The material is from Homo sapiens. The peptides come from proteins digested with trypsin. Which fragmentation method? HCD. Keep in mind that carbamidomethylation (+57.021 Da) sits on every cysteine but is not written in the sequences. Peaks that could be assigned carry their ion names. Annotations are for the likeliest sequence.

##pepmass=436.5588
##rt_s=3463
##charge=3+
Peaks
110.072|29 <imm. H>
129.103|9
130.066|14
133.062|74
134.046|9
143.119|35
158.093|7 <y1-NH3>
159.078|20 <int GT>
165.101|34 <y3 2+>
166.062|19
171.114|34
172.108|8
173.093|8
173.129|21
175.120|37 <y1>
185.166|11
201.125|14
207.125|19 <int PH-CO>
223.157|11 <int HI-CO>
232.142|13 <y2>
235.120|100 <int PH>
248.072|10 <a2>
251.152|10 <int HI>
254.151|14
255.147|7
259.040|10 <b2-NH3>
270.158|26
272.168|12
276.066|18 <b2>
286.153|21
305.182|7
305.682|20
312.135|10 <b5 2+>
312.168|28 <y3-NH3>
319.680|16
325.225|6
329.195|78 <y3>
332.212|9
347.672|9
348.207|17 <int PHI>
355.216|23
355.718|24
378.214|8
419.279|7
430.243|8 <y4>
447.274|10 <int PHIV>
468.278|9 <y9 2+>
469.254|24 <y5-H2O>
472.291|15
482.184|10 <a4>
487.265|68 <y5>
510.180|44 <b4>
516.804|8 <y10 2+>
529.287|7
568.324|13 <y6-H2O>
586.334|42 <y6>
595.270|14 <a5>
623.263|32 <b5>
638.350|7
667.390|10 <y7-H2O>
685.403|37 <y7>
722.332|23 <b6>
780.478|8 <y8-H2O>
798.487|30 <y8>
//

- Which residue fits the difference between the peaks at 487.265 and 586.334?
  A gap of 99.069 fits valine (V), residue mass 99.068.

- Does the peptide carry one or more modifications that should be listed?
  Reportable modification: yes; deamidation on N1.

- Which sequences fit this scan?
  N[Deamidated]CPHIVVGTPGR [99%]

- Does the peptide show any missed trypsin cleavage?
  It has none.